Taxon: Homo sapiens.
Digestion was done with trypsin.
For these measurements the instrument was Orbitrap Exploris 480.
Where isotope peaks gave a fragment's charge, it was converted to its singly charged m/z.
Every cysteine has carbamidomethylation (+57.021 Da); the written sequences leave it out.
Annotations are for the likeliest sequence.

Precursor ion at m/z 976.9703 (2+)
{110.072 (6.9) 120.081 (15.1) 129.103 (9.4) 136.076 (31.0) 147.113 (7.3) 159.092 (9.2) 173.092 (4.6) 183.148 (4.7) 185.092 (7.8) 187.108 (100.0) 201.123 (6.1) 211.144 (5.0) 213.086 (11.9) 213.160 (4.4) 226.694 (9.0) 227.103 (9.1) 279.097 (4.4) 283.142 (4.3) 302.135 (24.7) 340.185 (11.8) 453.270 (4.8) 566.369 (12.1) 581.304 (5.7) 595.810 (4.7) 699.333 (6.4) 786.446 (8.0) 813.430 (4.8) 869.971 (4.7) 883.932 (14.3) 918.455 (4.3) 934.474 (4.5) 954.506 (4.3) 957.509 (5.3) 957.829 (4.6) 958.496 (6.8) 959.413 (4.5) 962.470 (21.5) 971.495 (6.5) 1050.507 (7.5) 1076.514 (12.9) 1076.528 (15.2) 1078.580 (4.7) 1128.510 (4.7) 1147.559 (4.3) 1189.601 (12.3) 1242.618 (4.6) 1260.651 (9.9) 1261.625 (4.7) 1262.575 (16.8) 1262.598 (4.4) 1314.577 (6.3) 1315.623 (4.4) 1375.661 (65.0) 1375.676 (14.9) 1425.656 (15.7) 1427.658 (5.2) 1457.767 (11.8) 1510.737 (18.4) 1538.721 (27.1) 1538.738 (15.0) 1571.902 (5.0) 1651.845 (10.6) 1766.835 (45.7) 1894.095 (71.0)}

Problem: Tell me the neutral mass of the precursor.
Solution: 1951.926 Da, the result of (m/z minus 1.00728) times 2.

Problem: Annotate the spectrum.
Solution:
  187.108 y2+ +PA
  302.135 y3+ +D
  1314.577 y12+
  211.144 b2+ +IP
  340.185 b3+ +E
  453.270 b4+ +I
  962.470 b8+
  1076.514 b9+ +N
  1189.601 b10+ +I
  1260.651 b11+ +A
  1375.661 b12+ +D
  1538.721 b13+ +Y
  1766.835 b15+ +ID
  883.932 b15++
  1242.618 b11-H2O+
  183.148 a2+
  934.474 a8+
  1510.737 a13+
  185.092 internal-DP-CO
  213.086 internal-DP
  227.103 internal-PE
  279.097 internal-DY
  110.072 imm H
  136.076 imm Y
  159.092 imm W

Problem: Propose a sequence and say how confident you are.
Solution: {"IPEIWEGHNIADYIDPA": "99%"}

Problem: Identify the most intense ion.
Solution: m/z: 187.108 | Ion: y2+ | Description: the last 2 residues (PA), charge 1+

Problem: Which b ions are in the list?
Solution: b2, b3, b4, b8, b9, b10, b11, b12, b13 and b15.